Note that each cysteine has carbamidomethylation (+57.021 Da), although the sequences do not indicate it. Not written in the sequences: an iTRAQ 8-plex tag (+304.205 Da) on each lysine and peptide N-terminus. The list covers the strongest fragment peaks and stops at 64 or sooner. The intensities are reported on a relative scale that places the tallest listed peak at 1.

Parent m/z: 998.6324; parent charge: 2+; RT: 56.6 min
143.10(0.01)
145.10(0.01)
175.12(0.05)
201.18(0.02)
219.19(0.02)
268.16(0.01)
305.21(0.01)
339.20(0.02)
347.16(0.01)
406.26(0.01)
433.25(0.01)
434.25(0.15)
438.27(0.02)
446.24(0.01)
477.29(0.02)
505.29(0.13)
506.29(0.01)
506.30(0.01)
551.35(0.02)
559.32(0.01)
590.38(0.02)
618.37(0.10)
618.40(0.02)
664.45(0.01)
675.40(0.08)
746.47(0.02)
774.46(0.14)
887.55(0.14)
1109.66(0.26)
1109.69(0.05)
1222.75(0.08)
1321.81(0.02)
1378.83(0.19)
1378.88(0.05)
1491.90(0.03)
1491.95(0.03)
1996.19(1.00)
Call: EAIGVIPGLAVILVGDR
How sure: 99%
Mods: only the fixed ones; Bond coverage: 10 of 16; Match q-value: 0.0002; Observed mass: 1995.250 Da; Stretches of unproven order: P7-I12, G15-D16
Peak annotations:
143.10(0.01) "?"
145.10(0.01) "?"
175.12(0.05) "y1"
201.18(0.02) "?"
219.19(0.02) "?"
268.16(0.01) "int. IPG"
305.21(0.01) "intact tag"
339.20(0.02) "int. PGLA"
347.16(0.01) "y3"
406.26(0.01) "a1"
433.25(0.01) "?"
434.25(0.15) "b1"
438.27(0.02) "int. PGLAV"
446.24(0.01) "y4"
477.29(0.02) "a2"
505.29(0.13) "b2"
506.29(0.01) "?"
506.30(0.01) "?"
551.35(0.02) "int. PGLAVI"
559.32(0.01) "y5"
590.38(0.02) "a3"
618.37(0.10) "b3"
618.40(0.02) "?"
664.45(0.01) "?"
675.40(0.08) "b4"
746.47(0.02) "y15++"
774.46(0.14) "b5"
887.55(0.14) "b6"
1109.66(0.26) "y11"
1109.69(0.05) "?"
1222.75(0.08) "y12"
1321.81(0.02) "y13"
1378.83(0.19) "y14"
1378.88(0.05) "?"
1491.90(0.03) "y15"
1491.95(0.03) "?"
1996.19(1.00) "precursor"

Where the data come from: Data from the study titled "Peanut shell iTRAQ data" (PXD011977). Species sampled: Arachis hypogaea. The peptides come from proteins digested with trypsin. Analysis was carried out on TripleTOF 5600.